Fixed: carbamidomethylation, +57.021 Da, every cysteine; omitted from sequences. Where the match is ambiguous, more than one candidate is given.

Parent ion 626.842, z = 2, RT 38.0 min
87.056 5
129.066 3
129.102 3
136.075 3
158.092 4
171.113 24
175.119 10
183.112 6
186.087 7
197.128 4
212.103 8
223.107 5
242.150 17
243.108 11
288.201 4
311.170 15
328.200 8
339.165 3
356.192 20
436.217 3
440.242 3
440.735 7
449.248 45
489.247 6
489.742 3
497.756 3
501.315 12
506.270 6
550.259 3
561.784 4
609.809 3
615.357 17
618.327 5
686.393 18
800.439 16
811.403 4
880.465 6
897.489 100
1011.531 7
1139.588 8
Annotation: 897.49 y9, 449.25 y9^2, 171.11 b2, 356.19 b4, 686.39 y7, 242.15 b3, 615.36 y6, 800.44 y8, 501.32 y5, 243.11 internal-GAN, 175.12 y1, 212.10 internal-NP, 1139.59 y12, 328.20 a4, 1011.53 y10, 440.74 y9-17^2, 186.09 internal-AN, 880.47 y9-17, 506.27 y10^2, 87.06 immonium N, 618.33 p-17^2, 561.78 y12-17^2, 158.09 y1-17, 288.20 y2, 129.07 internal-GA, 339.17 b4-17, 497.76 y10-17^2, 436.22 b5-17, 550.26 b6-17
Assignment: IGANPNANGGVIR
Probability correct: 99%
PTMs: none | Cleavages seen: 10 of 12 | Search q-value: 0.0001 | Order not shown by the fragments: G9-V11

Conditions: Cleavage enzyme: trypsin.